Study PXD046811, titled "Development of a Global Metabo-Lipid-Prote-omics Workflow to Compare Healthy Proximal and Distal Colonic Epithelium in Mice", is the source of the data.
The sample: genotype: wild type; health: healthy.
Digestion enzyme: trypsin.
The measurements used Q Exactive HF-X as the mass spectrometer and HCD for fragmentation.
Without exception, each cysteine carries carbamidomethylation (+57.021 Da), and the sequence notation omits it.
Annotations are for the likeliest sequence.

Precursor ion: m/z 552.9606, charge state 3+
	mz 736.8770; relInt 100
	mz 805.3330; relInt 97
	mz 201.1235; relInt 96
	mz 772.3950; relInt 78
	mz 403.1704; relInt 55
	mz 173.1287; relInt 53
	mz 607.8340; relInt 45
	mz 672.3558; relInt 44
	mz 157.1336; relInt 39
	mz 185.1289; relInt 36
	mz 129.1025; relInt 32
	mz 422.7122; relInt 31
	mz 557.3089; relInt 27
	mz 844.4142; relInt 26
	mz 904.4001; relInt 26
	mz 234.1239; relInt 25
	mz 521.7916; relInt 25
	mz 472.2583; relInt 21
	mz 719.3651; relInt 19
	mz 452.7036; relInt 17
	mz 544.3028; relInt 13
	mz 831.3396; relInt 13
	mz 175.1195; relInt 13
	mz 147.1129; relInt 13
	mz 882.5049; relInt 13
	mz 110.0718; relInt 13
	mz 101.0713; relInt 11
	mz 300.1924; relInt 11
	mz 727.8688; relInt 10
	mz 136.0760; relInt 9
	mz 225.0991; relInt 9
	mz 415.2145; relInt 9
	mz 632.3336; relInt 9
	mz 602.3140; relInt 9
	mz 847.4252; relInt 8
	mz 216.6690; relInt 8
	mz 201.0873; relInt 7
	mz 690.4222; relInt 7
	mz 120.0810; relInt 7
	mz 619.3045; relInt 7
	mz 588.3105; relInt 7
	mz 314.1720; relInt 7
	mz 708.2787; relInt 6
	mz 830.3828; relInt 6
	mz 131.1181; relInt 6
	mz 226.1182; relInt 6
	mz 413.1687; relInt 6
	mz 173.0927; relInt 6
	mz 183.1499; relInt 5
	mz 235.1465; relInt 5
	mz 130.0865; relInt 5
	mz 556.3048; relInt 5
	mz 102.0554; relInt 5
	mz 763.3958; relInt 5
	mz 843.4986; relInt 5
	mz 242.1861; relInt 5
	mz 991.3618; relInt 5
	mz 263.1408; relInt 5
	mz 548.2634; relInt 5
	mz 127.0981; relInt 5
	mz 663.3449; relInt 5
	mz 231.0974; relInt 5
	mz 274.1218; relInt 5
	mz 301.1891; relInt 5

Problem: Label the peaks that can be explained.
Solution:
ion	m/z
y1	175.1195
y6	588.3105
y9++	472.2583
y10++	521.7916
y11++	557.3089
y12++	607.8340
y13++	672.3558
y14++	736.8770
y15++	772.3950
b2	185.1289
b3	314.1720
y13-H2O++	663.3449
y14-H2O++	727.8688
y15-H2O++	763.3958
a2	157.1336
imm. Q	101.0713
imm. E	102.0554

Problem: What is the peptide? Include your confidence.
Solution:
  IAEETAVAQRPGGTTR 99%

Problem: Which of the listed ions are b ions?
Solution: b2 and b3.

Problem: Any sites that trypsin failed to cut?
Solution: Missed sites: 0.

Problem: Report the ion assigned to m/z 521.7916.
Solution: The peak at m/z 521.7916 is assigned to y10++, which represents the last 10 residues (VAQRPGGTTR), charge 2+.